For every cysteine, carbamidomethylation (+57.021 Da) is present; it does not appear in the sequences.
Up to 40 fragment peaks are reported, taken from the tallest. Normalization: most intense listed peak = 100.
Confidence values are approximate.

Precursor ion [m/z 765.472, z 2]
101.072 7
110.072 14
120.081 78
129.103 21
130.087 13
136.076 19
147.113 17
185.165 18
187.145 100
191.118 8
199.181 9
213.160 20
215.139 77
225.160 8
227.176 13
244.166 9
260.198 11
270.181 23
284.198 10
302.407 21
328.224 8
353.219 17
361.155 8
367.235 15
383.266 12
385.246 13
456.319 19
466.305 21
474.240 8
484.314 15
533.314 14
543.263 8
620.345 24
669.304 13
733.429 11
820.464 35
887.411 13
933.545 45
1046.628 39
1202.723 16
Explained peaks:
- y1-H2O, 129.103
- y1-NH3, 130.087
- y1, 147.113
- int. VI-CO, 185.165
- a2, 187.145
- int. LL-CO, 199.181
- int. VI, 213.160
- b2, 215.139
- int. LL, 227.176
- y2, 260.198
- int. LGV, 270.181
- int. LLG, 284.198
- b3, 328.224
- int. ISC, 361.155
- b4-H2O, 367.235
- int. LLGV, 383.266
- b4, 385.246
- a5, 456.319
- b5-H2O, 466.305
- int. ISCL, 474.240
- b5, 484.314
- y4, 533.314
- y5, 620.345
- y6, 733.429
- y7, 820.464
- y8, 933.545
- y9, 1046.628
- y11, 1202.723
Peptide call: TLLGVILSISCLLK
Reliability: very strong
Mods: only the fixed ones | Molecular formula: C70H128N16O19S | Monoisotopic mass: 1528.9262 Da | Bonds covered: 11 of 13 | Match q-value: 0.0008 | Source protein: Ubiquitin conjugation factor E4 A (UBE4A, Q14139) | Residues whose order the peaks leave open: T1-L2, C11-L12

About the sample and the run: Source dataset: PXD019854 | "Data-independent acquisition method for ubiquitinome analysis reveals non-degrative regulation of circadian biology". Species: Homo sapiens. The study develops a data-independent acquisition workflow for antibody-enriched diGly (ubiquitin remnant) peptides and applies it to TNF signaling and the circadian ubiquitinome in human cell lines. Recorded for this sample: strain: U2OS; material: cells; treatment: MG132 (proteasome inhibitor); dose: 10 µM; time: 4 h; medium: DMEM with 10% fetal bovine serum; extract: diGly (K-ε-GG) antibody enrichment; fraction: pool P2. Peptides were produced with trypsin as the protease. Peptides were fragmented with HCD and the spectra were recorded on Q Exactive.